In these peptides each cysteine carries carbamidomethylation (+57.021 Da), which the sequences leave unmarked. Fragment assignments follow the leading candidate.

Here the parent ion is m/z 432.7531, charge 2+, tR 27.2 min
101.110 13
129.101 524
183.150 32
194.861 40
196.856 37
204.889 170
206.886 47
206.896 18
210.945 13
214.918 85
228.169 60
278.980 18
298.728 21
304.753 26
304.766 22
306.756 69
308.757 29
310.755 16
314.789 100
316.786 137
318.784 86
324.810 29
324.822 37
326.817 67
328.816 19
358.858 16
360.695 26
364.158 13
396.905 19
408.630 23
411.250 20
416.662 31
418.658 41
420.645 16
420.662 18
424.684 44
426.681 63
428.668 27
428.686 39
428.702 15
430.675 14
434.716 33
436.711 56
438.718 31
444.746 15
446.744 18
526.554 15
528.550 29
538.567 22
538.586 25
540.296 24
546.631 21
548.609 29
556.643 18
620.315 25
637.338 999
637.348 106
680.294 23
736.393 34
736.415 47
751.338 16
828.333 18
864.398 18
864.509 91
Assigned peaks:
228.169	b2
411.250	y3
540.296	y4
620.315	y5-NH3
637.338	y5
736.415	y6
864.509	prec
Call: KVPEHVR, 85%
Theoretical neutral mass: 863.4977 Da
Bond coverage: 4 of 6
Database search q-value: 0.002
Protein: AKAP3 isoform 1 (AKAP3, A0A6D2XEQ1)
Location: 389-395
Taxon: Pan troglodytes

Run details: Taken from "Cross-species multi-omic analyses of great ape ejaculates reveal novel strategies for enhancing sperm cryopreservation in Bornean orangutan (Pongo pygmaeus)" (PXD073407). Species in the dataset: Pan troglodytes and Pongo pygmaeus. Conditions of this sample: material: sperm cells. Peptides were produced with trypsin as the protease. The experiment used Orbitrap Fusion as its mass spectrometer.